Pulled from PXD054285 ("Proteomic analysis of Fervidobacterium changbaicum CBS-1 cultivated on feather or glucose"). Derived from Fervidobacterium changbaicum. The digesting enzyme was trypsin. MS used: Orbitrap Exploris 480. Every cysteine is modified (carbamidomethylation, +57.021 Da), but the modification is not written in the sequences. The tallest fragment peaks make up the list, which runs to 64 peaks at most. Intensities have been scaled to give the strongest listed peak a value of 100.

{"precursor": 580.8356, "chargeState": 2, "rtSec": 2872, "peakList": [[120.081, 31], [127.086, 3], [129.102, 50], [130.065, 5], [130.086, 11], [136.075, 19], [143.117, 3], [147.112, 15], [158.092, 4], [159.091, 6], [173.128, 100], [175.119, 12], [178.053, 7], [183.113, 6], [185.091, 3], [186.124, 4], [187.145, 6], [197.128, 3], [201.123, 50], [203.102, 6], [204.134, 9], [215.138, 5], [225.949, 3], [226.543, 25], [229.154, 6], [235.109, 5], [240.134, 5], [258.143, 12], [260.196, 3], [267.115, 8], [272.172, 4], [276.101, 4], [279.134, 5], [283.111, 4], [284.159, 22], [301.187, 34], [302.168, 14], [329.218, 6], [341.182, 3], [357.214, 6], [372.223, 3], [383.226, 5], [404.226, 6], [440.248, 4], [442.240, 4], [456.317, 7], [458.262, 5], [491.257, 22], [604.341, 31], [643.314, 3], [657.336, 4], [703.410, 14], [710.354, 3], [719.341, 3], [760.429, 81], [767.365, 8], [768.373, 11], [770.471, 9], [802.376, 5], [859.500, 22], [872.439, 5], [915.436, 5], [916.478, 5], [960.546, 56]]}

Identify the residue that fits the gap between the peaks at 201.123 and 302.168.
The match is threonine (T): gap 101.045, residue mass 101.048.

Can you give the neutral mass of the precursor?
Using (m/z − 1.00728) × 2, the mass is 1159.657 Da.

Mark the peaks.
- 158.092: y1-NH3+
- 173.128: a2+
- 175.119: y1+
- 183.113: b2-H2O+
- 201.123: b2+
- 240.134: int TVG-H2O
- 258.143: int TVG
- 284.159: b3-H2O+
- 302.168: b3+
- 357.214: int VTVG
- 383.226: b4-H2O+
- 404.226: y4+
- 440.248: b5-H2O+
- 458.262: b5+
- 491.257: y5+
- 604.341: y6+
- 703.410: y7+
- 760.429: y8+
- 859.500: y9+
- 960.546: y10+

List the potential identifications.
TVTVGVISATGR (confidence 0.99)

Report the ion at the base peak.
That peak, m/z 173.128, is a2+: the first 2 residues (TV), charge 1+, minus CO.